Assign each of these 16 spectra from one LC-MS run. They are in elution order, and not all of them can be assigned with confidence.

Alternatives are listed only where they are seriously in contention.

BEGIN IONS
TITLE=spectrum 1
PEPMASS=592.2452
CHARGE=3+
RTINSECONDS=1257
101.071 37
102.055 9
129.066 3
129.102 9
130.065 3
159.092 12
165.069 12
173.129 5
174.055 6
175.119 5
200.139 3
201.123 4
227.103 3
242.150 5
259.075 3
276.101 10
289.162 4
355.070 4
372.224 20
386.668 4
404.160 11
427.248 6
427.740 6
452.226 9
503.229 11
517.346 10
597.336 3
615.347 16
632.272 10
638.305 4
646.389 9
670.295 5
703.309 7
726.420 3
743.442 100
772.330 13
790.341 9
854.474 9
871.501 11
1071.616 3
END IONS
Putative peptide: QC(+57.02)SKEDGGGWW(+31.99)YNR, speculative; or QC(+57.02)SKEDGGGW(+31.99)WYNR, speculative
Marked peaks (best match): a1 at 101.071; imm(E) at 102.055; imm(W) at 159.092; y1 at 175.119; y2 at 289.162; y3 at 452.226; y4 at 670.295

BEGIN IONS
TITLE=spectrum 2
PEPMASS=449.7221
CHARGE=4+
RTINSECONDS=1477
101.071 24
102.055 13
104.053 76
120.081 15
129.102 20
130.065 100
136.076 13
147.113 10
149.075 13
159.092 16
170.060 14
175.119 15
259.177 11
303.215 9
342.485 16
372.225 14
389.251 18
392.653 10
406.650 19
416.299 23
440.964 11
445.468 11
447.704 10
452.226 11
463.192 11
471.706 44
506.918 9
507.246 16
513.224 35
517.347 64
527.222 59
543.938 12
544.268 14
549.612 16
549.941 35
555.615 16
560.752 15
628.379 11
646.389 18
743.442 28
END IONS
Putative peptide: MQQVEASLQPETLRK and a calcium ion in place of two protons (+37.947 Da), position not fixed by the fragments, good
Marked peaks: imm(Q) at 101.071; imm(E) at 102.055; imm(M) at 104.053; y1-H2O at 129.102; y1 at 147.113; y4²⁺ at 259.177; y2 at 303.215; y6²⁺ at 372.225; y3 at 416.299; prec-NH3⁴⁺ at 445.468; y4 at 517.347; y14³⁺ at 555.615; y5-H2O at 628.379; y5 at 646.389; y6 at 743.442

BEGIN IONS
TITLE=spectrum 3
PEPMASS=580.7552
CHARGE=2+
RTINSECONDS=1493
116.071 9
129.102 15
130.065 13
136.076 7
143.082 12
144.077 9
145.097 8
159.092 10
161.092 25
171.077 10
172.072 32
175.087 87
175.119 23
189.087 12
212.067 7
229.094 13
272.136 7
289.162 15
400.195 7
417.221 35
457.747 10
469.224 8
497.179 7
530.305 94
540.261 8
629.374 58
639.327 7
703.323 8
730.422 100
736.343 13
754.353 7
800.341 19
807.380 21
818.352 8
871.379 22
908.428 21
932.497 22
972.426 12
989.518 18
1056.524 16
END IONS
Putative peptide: TSTAD(-18.01)YAM(+15.99)FR, good
Matched intensity: 26%
Cleavages seen: 7 of 9
Marked peaks: imm(Y) at 136.076; a2 at 161.092; b2-H2O at 171.077; y1 at 175.119; b2 at 189.087; y3 at 469.224; y4 at 540.261; y5-CH4SO at 639.327; y5 at 703.323; y6-CH4SO at 736.343; y6 at 800.341; y7-CH4SO at 807.380; y7 at 871.379; y8-CH4SO at 908.428; y8 at 972.426

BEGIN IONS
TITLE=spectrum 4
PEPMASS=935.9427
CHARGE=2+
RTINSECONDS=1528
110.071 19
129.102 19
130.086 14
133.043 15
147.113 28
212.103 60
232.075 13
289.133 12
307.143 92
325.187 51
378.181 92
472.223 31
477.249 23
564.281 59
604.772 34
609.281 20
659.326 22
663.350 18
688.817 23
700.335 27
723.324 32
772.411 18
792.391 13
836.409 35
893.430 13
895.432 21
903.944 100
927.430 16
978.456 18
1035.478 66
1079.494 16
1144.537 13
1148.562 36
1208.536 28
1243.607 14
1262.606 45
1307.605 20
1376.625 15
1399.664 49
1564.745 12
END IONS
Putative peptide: (+26.02)-ANLM(+15.99)HNLGGEEVSVAC(+57.02)K, good
Matched intensity: 98%
Cleavages seen: 14 of 16
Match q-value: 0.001
Marked peaks: imm(H) at 110.071; y1-H2O at 129.102; y1-NH3 at 130.086; imm(C(cam)) at 133.043; y1 at 147.113; b2 at 212.103; internal AC(+57.02) at 232.075; y2-H2O at 289.133; y2 at 307.143; b3 at 325.187; y3 at 378.181; b4 at 472.223; y4 at 477.249; y5 at 564.281; b11²⁺ at 604.772; b5 at 609.281; b6-CH4SO at 659.326; y6 at 663.350; b13-H2O²⁺ at 688.817; y13²⁺ at 700.335; b6 at 723.324; b7-CH4SO at 772.411; y7 at 792.391; b7 at 836.409; b8 at 893.430; prec-CH4SO²⁺ at 903.944; prec-NH3²⁺ at 927.430; y9 at 978.456; y10 at 1035.478; b10 at 1079.494; b11-CH4SO at 1144.537; y11 at 1148.562; b11 at 1208.536; b12-CH4SO at 1243.607; y12 at 1262.606; b12 at 1307.605; b13-H2O at 1376.625; y13 at 1399.664; b15 at 1564.745

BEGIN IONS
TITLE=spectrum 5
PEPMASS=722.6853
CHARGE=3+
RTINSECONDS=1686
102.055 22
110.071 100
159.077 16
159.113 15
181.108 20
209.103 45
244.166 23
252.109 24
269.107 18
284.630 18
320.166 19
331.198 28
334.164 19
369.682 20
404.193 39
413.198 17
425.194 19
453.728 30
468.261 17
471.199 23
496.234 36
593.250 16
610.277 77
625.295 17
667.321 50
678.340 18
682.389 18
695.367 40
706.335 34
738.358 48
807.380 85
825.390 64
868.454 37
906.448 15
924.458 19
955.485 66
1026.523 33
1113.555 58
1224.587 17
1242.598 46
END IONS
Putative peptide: HAFS(+27.99)PVASVESASGETLHSPK, good
Matched intensity: 77%
Cleavages seen: 15 of 20
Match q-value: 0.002
Marked peaks: imm(E) at 102.055; imm(H) at 110.071; internal AS at 159.077; a2 at 181.108; b2 at 209.103; y2 at 244.166; b5²⁺ at 284.630; y3 at 331.198; b6²⁺ at 334.164; b7²⁺ at 369.682; b8-H2O²⁺ at 404.193; b8²⁺ at 413.198; b9-H2O²⁺ at 453.728; y4 at 468.261; b4 at 471.199; b6 at 667.321; y6 at 682.389; y14-NH3²⁺ at 706.335; b7 at 738.358; b8-H2O at 807.380; b8 at 825.390; y8 at 868.454; b9-H2O at 906.448; b9 at 924.458; y9 at 955.485; y10 at 1026.523; y11 at 1113.555; y12-H2O at 1224.587; y12 at 1242.598

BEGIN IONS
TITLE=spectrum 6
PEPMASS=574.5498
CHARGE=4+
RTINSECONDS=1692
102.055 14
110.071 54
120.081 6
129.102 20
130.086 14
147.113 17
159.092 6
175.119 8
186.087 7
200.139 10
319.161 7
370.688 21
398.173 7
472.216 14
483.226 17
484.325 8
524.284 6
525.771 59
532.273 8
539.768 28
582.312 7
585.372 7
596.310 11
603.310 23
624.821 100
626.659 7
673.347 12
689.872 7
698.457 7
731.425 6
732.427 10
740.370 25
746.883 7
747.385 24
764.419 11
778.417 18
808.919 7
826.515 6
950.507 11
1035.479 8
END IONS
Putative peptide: RAEDEH(+57.02)LGILGPPIHANVGDK, tentative; or RAEDE(+57.02)HLGILGPPIHANVGDK, speculative
Marked peaks (best match): imm(E) at 102.055; imm(H) at 110.071; y1-H2O at 129.102; y1-NH3 at 130.086; y1 at 147.113; internal AN at 186.087; y3 at 319.161; y7²⁺ at 370.688; b6²⁺ at 398.173; b4 at 472.216; b8²⁺ at 483.226; y10²⁺ at 524.284; y5 at 532.273; b9²⁺ at 539.768; b10²⁺ at 596.310; y6 at 603.310; b11²⁺ at 624.821; b17³⁺ at 626.659; b12²⁺ at 673.347; y7 at 740.370; b14²⁺ at 778.417; y9 at 950.507

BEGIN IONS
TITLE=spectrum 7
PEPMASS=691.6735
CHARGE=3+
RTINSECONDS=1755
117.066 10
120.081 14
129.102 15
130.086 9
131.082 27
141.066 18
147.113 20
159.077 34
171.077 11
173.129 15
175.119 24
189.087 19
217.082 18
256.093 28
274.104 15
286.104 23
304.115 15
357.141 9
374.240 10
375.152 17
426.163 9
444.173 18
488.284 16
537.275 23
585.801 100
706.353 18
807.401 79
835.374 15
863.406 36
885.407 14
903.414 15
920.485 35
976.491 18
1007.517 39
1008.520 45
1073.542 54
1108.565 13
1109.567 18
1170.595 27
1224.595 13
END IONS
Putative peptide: (+57.02)-SGGSKDNLSPPLGQC(+57.02)LTER, speculative; or SGGSK(+57.02)DNLSPPLGQC(+57.02)LTER, speculative
Marked peaks (best match): a1 at 117.066; y1 at 175.119; y9²⁺ at 537.275; y10²⁺ at 585.801; y7 at 863.406; b9-H2O at 885.407; b9 at 903.414; y8 at 976.491; y9 at 1073.542; y10 at 1170.595

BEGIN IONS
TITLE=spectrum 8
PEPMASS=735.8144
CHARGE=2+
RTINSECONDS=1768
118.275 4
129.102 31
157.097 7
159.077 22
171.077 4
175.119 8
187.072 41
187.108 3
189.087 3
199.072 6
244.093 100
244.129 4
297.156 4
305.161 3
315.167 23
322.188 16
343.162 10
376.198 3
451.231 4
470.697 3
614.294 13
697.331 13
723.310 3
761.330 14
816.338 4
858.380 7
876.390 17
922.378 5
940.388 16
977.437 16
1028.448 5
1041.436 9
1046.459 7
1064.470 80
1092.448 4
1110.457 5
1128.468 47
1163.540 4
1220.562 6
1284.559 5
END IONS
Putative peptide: DAGVSTYM(+31.99)YEFR, good
Matched intensity: 66%
Cleavages seen: 9 of 11
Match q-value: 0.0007
Marked peaks: internal GV-CO at 129.102; internal GV at 157.097; a2 at 159.077; internal ST-H2O at 171.077; y1 at 175.119; b2 at 187.072; internal VS at 187.108; internal ST at 189.087; b3 at 244.093; internal GVS at 244.129; y2-NH3 at 305.161; a4 at 315.167; y2 at 322.188; b4 at 343.162; y3 at 451.231; y6²⁺ at 470.697; y4 at 614.294; y6-H2O at 922.378; y6 at 940.388; y7 at 1041.436; y8-H2O at 1110.457; y8 at 1128.468; y10 at 1284.559

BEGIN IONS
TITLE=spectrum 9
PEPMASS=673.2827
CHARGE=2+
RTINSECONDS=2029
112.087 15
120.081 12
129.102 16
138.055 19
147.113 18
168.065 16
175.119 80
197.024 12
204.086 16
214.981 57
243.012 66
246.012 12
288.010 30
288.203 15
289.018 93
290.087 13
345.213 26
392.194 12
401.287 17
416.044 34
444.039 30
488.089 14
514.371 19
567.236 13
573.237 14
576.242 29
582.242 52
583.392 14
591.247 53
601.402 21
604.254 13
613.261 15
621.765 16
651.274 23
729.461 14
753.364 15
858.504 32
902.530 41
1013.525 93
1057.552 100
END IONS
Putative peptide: M(+15.99)NEETASLLLR, carrying an iron(III) ion in place of three protons (+52.911 Da) at an undetermined site, good
Marked peaks: imm(R-NH3) at 112.087; y1 at 175.119; y2 at 288.203; y3 at 401.287; a3 at 416.044; b3 at 444.039; y4 at 514.371; y5-H2O at 583.392; y5 at 601.402; y8 at 902.530

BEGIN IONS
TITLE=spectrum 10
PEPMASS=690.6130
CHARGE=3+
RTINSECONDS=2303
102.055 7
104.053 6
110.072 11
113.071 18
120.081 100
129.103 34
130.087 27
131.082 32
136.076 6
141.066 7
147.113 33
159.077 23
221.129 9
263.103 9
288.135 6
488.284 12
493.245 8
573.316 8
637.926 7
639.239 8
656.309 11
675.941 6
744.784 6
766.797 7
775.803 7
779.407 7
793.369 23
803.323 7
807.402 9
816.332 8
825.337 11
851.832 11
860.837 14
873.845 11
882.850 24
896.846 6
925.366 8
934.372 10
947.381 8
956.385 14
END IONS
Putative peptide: GTFDVEC(+57.02)LTTDHYTGGMK, carrying a calcium ion in place of two protons (+37.947 Da) at an undetermined site, good
Marked peaks: imm(M) at 104.053; imm(H) at 110.072; imm(F) at 120.081; y1-H2O at 129.103; y1-NH3 at 130.087; a2 at 131.082; imm(Y) at 136.076; b2-H2O at 141.066; y1 at 147.113; b2 at 159.077; internal FD at 263.103; b3-H2O at 288.135; y5 at 493.245; y16³⁺ at 637.926; y6 at 656.309; y13-H2O²⁺ at 766.797; y13²⁺ at 775.803; y7 at 793.369; y14-H2O²⁺ at 816.332; y14²⁺ at 825.337; y15-H2O²⁺ at 873.845; y15²⁺ at 882.850; b16²⁺ at 896.846; y16-H2O²⁺ at 947.381; y16²⁺ at 956.385

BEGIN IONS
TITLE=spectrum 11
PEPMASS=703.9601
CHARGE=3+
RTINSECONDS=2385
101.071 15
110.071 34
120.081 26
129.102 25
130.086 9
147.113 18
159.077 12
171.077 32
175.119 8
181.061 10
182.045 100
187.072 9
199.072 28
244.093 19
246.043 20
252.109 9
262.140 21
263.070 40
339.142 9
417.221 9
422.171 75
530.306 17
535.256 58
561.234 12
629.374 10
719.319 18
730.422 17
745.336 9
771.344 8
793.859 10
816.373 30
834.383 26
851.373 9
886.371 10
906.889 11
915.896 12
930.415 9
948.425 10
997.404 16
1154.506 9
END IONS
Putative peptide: DM(+15.99)QDGFDISHNPW(+15.99)IC(+57.02)DK, speculative; or DM(+15.99)QDGFDISHNP(+15.99)WIC(+57.02)DK, speculative
Marked peaks (best match): imm(Q) at 101.071; imm(H) at 110.071; imm(F) at 120.081; y1-H2O at 129.102; y1-NH3 at 130.086; y1 at 147.113; b2-CH4SO at 199.072; internal QD at 244.093; internal HN at 252.109; y2 at 262.140; b2 at 263.070; internal SHN at 339.142; y3 at 422.171; y4 at 535.256; y5-H2O at 719.319; y13-H2O²⁺ at 793.859; y6-H2O at 816.373; y6 at 834.383; y14-H2O²⁺ at 851.373; y15-NH3²⁺ at 915.896; y7-H2O at 930.415; y7 at 948.425; y9-H2O at 1154.506

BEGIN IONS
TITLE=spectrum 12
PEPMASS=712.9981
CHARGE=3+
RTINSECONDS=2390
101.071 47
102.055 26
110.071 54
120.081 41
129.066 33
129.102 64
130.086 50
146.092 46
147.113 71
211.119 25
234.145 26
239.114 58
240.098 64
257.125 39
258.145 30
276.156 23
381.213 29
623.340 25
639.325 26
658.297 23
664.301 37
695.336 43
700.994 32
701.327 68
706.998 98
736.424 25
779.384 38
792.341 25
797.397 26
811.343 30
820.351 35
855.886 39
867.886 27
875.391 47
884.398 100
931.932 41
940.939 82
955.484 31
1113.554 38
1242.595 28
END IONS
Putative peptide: QQLGPNSGEVESHLSFLEK with a calcium ion in place of two protons (+37.947 Da) (unlocalised), tentative
Marked peaks: a1 at 101.071; imm(E) at 102.055; imm(H) at 110.071; imm(F) at 120.081; y1-H2O at 129.102; y1-NH3 at 130.086; y1 at 147.113; b2-H2O at 239.114; b2-NH3 at 240.098; b2 at 257.125; y2-H2O at 258.145; y2 at 276.156; y5 at 623.340; prec-H2O³⁺ at 706.998; y6 at 736.424; b15-H2O²⁺ at 792.341; y15²⁺ at 855.886; y16-H2O²⁺ at 875.391; y16²⁺ at 884.398; y17-H2O²⁺ at 931.932; y17²⁺ at 940.939

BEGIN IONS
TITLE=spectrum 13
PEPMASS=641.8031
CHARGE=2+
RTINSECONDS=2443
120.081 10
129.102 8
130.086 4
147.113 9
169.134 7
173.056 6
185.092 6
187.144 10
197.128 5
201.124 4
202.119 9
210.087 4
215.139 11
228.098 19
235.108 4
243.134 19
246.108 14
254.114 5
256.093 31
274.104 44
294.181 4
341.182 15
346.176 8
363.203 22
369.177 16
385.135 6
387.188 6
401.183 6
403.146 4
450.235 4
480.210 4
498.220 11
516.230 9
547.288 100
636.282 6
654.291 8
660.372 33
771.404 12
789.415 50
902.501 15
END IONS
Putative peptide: DGTIEIP(+15.99)SC(+57.02)FK, fair
Marked peaks: imm(F) at 120.081; y1-H2O at 129.102; y1-NH3 at 130.086; y1 at 147.113; b2 at 173.056; a3 at 246.108; b3-H2O at 256.093; b3 at 274.104; y2 at 294.181; b4-H2O at 369.177; b4 at 387.188; b5-H2O at 498.220; b5 at 516.230; y5-H2O at 636.282; y5 at 654.291

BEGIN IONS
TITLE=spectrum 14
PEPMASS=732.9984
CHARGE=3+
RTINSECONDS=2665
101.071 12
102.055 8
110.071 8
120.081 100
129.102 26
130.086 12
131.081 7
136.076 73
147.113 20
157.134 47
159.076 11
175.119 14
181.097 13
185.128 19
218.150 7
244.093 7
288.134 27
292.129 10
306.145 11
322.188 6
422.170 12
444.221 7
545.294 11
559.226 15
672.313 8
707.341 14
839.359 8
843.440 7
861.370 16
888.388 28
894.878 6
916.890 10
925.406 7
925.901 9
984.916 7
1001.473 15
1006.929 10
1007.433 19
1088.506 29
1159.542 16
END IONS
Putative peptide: ALYQTEAFTADFQQPTEAK plus a calcium ion in place of two protons (+37.947 Da), site not determined, tentative
Marked peaks: imm(Q) at 101.071; imm(E) at 102.055; imm(F) at 120.081; y1-H2O at 129.102; y1-NH3 at 130.086; imm(Y) at 136.076; y1 at 147.113; a2 at 157.134; b2 at 185.128; y2 at 218.150; internal YQ at 292.129; y7 at 839.359; y15²⁺ at 861.370; y16-NH3²⁺ at 916.890; y16²⁺ at 925.406; y16²⁺ M+1 at 925.901; y17²⁺ at 1006.929; y17²⁺ M+1 at 1007.433

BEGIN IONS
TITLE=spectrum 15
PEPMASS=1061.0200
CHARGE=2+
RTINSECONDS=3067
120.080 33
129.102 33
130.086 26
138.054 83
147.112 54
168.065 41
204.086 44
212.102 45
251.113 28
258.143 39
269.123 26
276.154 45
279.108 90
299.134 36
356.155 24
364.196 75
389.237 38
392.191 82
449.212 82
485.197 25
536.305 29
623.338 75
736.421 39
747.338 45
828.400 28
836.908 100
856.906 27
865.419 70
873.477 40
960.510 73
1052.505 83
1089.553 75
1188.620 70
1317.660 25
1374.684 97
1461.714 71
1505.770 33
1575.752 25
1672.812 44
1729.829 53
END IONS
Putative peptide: none found

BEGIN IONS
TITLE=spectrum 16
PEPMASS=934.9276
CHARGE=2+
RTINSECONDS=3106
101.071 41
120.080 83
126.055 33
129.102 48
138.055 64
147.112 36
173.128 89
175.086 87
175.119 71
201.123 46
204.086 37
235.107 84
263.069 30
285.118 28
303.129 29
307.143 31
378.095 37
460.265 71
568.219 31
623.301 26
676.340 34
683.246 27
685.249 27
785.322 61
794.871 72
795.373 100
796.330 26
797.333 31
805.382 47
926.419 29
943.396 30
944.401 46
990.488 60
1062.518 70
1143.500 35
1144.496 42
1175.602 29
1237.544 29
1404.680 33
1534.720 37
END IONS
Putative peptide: DFW(+15.99)DNLEKETDWVR, fair
Marked peaks: imm(F) at 120.080; y1 at 175.119; a2 at 235.107; y3 at 460.265; y5 at 676.340; y12-H2O²⁺ at 794.871; y12-H2O²⁺ M+1 at 795.373; y6 at 805.382; prec-NH3²⁺ at 926.419; y8 at 1062.518; y9 at 1175.602; y11 at 1404.680

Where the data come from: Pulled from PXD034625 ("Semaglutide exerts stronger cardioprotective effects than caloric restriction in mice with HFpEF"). Species of origin: Mus musculus. Sample conditions: material: blood plasma. Proteins were subjected to digestion with trypsin. Fragmentation type: HCD.